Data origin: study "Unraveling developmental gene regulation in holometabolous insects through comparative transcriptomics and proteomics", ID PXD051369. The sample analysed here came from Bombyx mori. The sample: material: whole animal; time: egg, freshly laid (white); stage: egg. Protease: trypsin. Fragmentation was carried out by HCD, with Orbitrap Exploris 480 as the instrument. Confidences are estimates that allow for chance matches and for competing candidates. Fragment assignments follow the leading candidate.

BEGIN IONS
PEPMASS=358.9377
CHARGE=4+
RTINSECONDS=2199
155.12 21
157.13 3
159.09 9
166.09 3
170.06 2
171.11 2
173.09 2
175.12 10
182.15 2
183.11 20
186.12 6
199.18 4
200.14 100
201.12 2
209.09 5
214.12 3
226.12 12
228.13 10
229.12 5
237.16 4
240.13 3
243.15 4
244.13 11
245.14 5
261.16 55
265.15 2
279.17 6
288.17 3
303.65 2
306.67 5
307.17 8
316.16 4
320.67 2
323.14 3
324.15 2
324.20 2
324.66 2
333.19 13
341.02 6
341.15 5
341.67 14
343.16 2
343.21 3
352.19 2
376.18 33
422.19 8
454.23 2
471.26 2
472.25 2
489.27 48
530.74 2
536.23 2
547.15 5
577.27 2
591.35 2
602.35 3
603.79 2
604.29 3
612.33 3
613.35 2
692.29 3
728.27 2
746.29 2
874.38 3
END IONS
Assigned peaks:
159.09	imm(W)
199.18	a2+
316.16	y2-NH3+
333.19	y2+
530.74	y8-H2O++
577.27	y4+
603.79	y9++
692.29	y5+
Top hit: LLKEEKDEDWK 90%
Elemental formula: C64H101N15O22
Calculated monoisotopic mass: 1431.7246 Da
Matched intensity: 7%
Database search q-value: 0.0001
Source protein: 1,4-alpha-glucan branching enzyme (A0A8R2GAR6)
Residues: 431-441
Species: Bombyx mori
Neutral mass: 1431.722 Da